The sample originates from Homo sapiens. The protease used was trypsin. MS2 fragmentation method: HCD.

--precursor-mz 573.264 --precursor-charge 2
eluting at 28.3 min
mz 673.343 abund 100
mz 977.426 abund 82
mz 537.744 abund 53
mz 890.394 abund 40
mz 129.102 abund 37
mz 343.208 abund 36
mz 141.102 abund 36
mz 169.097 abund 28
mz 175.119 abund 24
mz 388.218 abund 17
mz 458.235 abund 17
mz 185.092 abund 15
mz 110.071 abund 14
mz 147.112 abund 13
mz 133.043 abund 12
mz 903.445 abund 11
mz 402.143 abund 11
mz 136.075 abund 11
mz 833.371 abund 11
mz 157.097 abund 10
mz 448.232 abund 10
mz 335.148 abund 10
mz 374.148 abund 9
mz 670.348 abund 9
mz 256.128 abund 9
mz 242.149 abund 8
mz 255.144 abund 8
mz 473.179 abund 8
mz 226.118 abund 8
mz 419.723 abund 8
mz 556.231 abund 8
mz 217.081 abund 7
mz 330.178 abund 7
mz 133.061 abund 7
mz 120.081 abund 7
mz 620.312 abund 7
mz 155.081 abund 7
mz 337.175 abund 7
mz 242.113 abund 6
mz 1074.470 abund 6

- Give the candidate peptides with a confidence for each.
  APSGC(cam)PQLC(cam)R (very high, 99%)

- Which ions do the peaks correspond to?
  {"133.043": "imm C(cam)", "141.102": "a2", "157.097": "int(PS-CO)", "169.097": "b2", "175.119": "y1", "185.092": "int(PS)", "226.118": "int(PQ)", "242.113": "int(PSG)", "242.149": "int(QL)", "256.128": "b3", "335.148": "y2", "337.175": "y5²⁺", "402.143": "int(PSGC(cam))", "448.232": "y3", "473.179": "b5", "537.744": "y9²⁺", "673.343": "y5", "833.371": "y6", "890.394": "y7", "977.426": "y8", "1074.470": "y9"}

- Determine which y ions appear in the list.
  y1, y2, y3, y5, y6, y7, y8 and y9.

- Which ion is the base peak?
  Peak m/z 673.343 -> y5: the last 5 residues (PQLCR), charge 1+.